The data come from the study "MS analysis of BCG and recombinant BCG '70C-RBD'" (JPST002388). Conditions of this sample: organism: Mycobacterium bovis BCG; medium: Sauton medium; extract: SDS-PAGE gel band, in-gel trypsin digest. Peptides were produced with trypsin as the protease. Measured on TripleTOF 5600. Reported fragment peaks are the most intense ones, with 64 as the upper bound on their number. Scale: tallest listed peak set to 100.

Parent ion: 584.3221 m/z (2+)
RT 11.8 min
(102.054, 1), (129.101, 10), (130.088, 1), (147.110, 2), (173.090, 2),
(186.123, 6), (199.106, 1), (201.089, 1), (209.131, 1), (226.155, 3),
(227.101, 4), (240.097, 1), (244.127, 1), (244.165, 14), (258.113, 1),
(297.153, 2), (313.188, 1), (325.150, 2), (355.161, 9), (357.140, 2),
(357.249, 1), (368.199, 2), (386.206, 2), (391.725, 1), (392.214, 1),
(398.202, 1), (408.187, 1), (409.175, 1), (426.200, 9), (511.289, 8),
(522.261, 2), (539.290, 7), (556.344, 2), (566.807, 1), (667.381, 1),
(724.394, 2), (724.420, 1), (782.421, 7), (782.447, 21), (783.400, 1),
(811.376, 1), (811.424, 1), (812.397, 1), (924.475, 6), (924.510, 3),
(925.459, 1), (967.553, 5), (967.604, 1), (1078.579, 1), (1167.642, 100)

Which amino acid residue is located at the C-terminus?
It is lysine (K).

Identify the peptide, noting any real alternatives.
- AEGKPEQALPK: very strong, 99%

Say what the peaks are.
y1 (147.110), y2 (244.165), y3 (357.249), y5 (556.344), y7 (782.447), y7++ (391.725), y9 (967.553), b2 (201.089), b3 (258.113), b4 (386.206), b9 (924.475), y1-H2O (129.101), y1-NH3 (130.088), y2-H2O (226.155), y6-H2O (667.381), y10-H2O (1078.579), b3-H2O (240.097), b4-H2O (368.199), a2 (173.090), precursor (1167.642), QAL internal (313.188), PEQ internal (355.161), PEQA internal (426.200), immonium E (102.054)

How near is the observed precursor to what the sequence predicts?
We calculate m/z 584.3220, so the error is +0.1 ppm.

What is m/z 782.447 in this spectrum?
The signal at m/z 782.447 corresponds to y7, namely the last 7 residues (PEQALPK), charge 1+.